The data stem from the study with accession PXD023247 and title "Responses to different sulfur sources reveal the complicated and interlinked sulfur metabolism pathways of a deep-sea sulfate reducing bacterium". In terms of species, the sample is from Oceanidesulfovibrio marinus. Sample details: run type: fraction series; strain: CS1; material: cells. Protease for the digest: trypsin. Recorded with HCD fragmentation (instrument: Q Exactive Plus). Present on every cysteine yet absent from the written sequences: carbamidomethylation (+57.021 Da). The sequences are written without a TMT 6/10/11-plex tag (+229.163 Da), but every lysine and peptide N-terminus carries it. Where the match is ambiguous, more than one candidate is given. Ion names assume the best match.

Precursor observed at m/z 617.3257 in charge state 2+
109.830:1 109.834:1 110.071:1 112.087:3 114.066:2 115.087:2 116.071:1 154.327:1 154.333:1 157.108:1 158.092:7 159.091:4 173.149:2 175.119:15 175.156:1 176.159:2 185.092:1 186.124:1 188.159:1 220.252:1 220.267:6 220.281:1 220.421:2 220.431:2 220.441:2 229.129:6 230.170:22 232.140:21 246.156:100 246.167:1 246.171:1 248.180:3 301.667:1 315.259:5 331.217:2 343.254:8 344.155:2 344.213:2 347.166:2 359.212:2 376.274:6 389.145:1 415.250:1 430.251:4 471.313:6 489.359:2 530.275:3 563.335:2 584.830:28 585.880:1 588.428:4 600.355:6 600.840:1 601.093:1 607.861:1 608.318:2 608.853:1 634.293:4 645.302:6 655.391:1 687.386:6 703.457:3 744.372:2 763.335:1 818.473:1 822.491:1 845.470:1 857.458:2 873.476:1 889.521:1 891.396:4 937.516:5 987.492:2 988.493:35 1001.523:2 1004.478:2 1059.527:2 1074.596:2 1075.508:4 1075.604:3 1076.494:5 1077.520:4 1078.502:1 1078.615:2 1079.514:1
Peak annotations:
mz,ion
175.119,y1
246.156,y2
634.293,y5
763.335,y6
891.396,y7
343.254,b1
471.313,b2
600.355,b3
687.386,b4
988.493,b6
1059.527,b7
157.108,y1-H2O
158.092,y1-NH3
229.129,y2-NH3
344.155,y3-NH3
315.259,a1
608.318,precursor-H2O 2+
389.145,int(SWD)
112.087,immonium R-NH3
159.091,immonium W
230.170,whole tag
Interpretation: IQESWDAR
Confidence: confident, 99%
PTMs: only the fixed ones
Chemical formula: C51[13C]4H85N14[15N]O17
Precursor mass error: +1.3 ppm
Intensity explained: 57%
Backbone bonds with an ion: 6 of 7
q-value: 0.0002
Likely co-fragmented peptide: NADDVLK (2+), giving y1 376.274, b2 415.250, y2 489.359, b3 530.275, y3 588.428, b4 645.302, y4 703.457, b5 744.372, b6 857.458, y6 889.521